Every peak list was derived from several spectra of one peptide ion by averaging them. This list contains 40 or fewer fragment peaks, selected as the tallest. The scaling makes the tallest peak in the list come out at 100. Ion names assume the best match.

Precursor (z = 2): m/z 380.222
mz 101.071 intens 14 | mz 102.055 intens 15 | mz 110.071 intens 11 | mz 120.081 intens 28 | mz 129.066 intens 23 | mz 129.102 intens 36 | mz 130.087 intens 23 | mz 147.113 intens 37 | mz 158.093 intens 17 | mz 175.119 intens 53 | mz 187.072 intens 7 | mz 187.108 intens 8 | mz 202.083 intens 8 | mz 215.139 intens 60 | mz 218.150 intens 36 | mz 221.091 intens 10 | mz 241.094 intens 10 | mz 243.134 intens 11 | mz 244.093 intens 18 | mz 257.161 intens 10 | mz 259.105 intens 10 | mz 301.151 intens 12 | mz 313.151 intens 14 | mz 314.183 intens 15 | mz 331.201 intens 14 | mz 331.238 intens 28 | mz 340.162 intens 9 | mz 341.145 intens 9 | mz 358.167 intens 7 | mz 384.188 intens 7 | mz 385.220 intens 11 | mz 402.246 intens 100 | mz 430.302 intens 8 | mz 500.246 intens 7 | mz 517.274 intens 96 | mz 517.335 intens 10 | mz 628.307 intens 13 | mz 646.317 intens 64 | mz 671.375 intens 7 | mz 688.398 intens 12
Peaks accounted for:
147.113 y1 +K
218.150 y2 +A
331.238 y3 +L
430.302 y4 +V
517.335 y5 +S
688.398 y7 +GN
129.066 b2 +AG
129.102 y1-H2O
130.087 y1-NH3
671.375 y7-NH3
101.071 a2
241.094 int GNS-H2O
259.105 int GNS
301.151 int NSV
358.167 int GNSV
Best hit: AGNSVLAK (high)
Elemental formula: C32H58N10O11; Theoretical neutral mass: 758.4287 Da; Backbone bonds with an ion: 7 of 7

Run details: Source species: Escherichia coli. Fragmentation used: HCD.